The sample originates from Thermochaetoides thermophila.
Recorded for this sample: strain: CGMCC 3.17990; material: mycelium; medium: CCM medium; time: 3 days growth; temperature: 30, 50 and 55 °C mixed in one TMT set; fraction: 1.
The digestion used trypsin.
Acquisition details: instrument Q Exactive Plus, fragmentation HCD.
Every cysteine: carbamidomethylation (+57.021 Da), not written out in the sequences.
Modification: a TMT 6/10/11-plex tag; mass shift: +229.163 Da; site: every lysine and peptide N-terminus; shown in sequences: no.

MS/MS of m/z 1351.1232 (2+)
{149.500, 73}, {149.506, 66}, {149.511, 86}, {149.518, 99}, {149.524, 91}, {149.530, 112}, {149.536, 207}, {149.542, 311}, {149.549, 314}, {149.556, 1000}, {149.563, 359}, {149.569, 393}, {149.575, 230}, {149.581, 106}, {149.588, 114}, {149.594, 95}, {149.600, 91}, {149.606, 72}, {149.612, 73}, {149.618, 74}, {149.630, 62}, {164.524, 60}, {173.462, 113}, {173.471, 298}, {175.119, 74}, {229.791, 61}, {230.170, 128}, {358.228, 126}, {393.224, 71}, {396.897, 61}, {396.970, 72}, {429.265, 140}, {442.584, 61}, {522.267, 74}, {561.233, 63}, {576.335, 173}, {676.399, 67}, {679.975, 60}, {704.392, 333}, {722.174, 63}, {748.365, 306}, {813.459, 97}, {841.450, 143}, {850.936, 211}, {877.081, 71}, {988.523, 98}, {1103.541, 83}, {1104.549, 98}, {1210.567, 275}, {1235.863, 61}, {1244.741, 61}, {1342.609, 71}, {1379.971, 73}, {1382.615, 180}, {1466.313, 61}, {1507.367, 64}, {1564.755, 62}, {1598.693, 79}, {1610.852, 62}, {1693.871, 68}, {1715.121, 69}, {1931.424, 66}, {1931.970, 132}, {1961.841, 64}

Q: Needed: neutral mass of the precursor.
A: 2700.232 Da; that is (m/z − 1.00728) times 2.

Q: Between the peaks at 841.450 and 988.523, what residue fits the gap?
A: Difference 147.073, in line with phenylalanine (F) (residue mass 147.068).

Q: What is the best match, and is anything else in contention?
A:
- QAFQHFDTDGDGYIEPEEFAR | confident, 99%

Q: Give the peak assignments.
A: 175.119 (y1); 230.170 (whole tag); 358.228 (b1); 393.224 (y3); 429.265 (b2); 522.267 (y4); 576.335 (b3); 676.399 (a4); 704.392 (b4); 748.365 (y6); 813.459 (a5); 841.450 (b5); 988.523 (b6); 1103.541 (b7); 1104.549 (b7 13C); 1210.567 (y10); 1342.609 (parent-NH3++); 1382.615 (y12); 1598.693 (y14)

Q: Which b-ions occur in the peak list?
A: b1, b2, b3, b4, b5, b6 and b7.